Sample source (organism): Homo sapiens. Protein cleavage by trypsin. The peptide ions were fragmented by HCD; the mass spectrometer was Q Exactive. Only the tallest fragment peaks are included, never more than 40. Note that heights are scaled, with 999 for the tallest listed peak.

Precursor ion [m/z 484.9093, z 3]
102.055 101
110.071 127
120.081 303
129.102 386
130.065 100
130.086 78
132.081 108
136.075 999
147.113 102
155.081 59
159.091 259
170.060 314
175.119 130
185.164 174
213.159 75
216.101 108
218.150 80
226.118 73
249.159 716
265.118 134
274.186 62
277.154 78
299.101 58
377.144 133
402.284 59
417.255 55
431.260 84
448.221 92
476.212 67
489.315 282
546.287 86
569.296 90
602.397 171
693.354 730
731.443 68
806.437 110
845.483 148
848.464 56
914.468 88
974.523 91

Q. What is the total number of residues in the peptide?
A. A total of 11 residues.

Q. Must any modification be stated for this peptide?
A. Nope.

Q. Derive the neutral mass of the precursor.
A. The m/z less the proton mass (1.00728), all multiplied by 3, is 1451.706 Da.

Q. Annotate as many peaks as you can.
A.
* 175.119 = y1
* 274.186 = y2
* 402.284 = y3
* 489.315 = y4
* 602.397 = y5
* 731.443 = y6
* 845.483 = y7
* 974.523 = y8
* 569.296 = y9 2+
* 102.055 = imm. E
* 136.075 = imm. Y
* 159.091 = imm. W

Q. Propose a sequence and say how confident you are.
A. WEYENELSKVR (confidence 99%)

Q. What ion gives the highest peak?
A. m/z 136.075 = imm. Y; the immonium ion of tyrosine.

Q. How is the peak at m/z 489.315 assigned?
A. The peak at m/z 489.315 is assigned to y4, which represents the last 4 residues (SKVR), charge 1+.

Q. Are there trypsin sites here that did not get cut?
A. Missed cleavage count: 1; located after K9.